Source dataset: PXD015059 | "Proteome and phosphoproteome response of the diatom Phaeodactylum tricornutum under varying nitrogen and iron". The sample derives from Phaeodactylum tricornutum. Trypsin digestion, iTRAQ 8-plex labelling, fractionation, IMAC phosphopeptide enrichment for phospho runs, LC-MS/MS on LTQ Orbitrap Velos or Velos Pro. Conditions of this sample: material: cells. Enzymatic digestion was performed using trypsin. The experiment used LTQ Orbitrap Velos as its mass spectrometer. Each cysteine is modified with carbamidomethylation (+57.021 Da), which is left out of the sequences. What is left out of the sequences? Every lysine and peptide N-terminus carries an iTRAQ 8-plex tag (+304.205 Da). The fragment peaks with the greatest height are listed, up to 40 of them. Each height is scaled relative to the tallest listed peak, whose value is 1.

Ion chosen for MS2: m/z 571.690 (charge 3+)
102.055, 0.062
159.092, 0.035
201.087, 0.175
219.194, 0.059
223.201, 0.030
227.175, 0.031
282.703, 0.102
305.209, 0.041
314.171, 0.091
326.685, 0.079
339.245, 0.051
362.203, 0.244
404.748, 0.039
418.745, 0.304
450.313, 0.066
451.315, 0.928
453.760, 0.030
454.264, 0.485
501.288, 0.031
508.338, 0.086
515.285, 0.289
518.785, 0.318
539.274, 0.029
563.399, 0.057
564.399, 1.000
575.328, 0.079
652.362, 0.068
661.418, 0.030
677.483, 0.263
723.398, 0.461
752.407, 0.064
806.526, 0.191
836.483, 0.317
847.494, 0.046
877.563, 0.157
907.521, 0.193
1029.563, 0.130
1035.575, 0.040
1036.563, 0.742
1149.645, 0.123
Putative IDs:
- M(ox)SLAIAEILK (near certain, 99%)
Modifications: oxidation on M1
Monoisotopic mass: 1712.0368 Da
Share of listed intensity explained: 66%
Backbone bonds with an ion: 8 of 9
Taxon: Phaeodactylum tricornutum
Residues whose order the peaks leave open: M1-S2
Fragment matches: 102.055 -> imm(E); 201.087 -> int AE; 227.175 -> int IL; 282.703 -> y2^2; 305.209 -> whole tag; 314.171 -> int IAE; 339.245 -> y3^2; 451.315 -> y1; 539.274 -> b2; 564.399 -> y2; 652.362 -> b3; 677.483 -> y3; 723.398 -> b4; 806.526 -> y4; 836.483 -> b5; 877.563 -> y5; 907.521 -> b6; 1036.563 -> b7; 1149.645 -> b8